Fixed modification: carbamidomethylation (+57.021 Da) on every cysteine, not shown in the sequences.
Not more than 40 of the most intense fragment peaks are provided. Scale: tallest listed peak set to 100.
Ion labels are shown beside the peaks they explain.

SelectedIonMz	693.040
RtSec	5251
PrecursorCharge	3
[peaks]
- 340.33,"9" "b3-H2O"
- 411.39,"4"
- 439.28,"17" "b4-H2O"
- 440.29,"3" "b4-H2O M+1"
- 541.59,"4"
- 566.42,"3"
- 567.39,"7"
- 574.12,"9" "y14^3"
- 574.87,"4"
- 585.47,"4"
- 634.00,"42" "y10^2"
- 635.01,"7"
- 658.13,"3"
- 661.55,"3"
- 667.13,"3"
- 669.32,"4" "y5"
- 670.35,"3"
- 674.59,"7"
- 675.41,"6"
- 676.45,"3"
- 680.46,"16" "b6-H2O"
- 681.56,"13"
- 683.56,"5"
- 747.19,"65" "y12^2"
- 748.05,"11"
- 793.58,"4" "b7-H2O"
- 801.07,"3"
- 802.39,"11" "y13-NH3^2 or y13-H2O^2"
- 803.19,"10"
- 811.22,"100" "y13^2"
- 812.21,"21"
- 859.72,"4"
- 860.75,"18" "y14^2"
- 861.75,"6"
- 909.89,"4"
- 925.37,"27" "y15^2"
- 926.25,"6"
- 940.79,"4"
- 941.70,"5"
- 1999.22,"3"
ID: EVEVQLLPELEEMILHR (very likely, 90%)
Calculated monoisotopic mass: 2076.0925 Da | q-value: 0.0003 | Order not fixed by the main ion series: E1-V2, P8-E12, M13-R17

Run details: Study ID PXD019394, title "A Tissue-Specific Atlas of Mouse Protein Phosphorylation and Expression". The specimen is from Mus musculus. Experimental condition: run type: fraction series; material: brain; extract: whole proteome, in-gel tryptic digest; fraction: 3. Cleaved with trypsin. Instrument: LTQ Orbitrap; fragmentation: CID. MS2 resolution: low (0.5 m/z tolerance).